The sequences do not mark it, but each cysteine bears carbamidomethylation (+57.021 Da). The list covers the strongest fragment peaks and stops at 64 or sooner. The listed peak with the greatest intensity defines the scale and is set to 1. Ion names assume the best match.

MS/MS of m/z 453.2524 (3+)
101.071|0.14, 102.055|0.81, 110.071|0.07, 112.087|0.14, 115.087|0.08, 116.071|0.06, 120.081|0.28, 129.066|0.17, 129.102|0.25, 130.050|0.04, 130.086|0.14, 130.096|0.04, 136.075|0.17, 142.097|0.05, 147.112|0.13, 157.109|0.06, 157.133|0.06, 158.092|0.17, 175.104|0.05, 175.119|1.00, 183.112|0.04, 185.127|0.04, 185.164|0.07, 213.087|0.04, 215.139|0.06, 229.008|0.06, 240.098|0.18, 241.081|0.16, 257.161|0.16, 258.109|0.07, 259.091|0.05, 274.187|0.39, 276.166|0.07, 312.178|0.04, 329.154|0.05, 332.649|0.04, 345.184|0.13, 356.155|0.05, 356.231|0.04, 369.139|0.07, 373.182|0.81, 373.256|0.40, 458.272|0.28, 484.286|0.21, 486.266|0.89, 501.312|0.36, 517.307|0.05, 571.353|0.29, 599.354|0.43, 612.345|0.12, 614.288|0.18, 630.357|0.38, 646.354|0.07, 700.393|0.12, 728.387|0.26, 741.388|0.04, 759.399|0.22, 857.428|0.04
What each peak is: 175.12 -> y1 +R, 274.19 -> y2 +V, 373.26 -> y3 +V, 501.31 -> y4 +Q, 630.36 -> y5 +E, 759.40 -> y6 +E, 373.18 -> b3 +RSE, 486.27 -> b4 +L, 599.35 -> b5 +L, 728.39 -> b6 +E, 857.43 -> b7 +E, 157.11 -> y1-18, 158.09 -> y1-17, 257.16 -> y2-17, 356.23 -> y3-17, 484.29 -> y4-17, 612.35 -> y5-18, 741.39 -> y6-18, 356.16 -> b3-17, 345.18 -> a3, 458.27 -> a4, 571.35 -> a5, 700.39 -> a6, 240.10 -> internal EQ-18, 241.08 -> internal EE-18, 258.11 -> internal EQ, 259.09 -> internal EE, 101.07 -> immonium Q, 102.06 -> immonium E, 112.09 -> immonium R-17
Ranked matches:
1. RSELLEEQVVR: 0.99
Modified residues: none
Molecular formula: C57H100N18O20
Calculated mass: 1356.7361 Da
Mass error: -0.6 ppm
Backbone bonds with an ion: 8 of 10
Neutral mass: 1356.735 Da
Further peaks fit a co-eluting peptide: RGDIDGVEQLTR (3+, m/z 453.57): 276.17 -> y2, 329.15 -> b3, 517.31 -> y4, 614.29 -> b6, 646.35 -> y5

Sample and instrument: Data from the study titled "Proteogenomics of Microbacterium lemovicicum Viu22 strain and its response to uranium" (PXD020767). The sample under study is from Microbacterium sp. LEw-1055. The digesting enzyme was trypsin. The spectra were recorded on Q Exactive HF.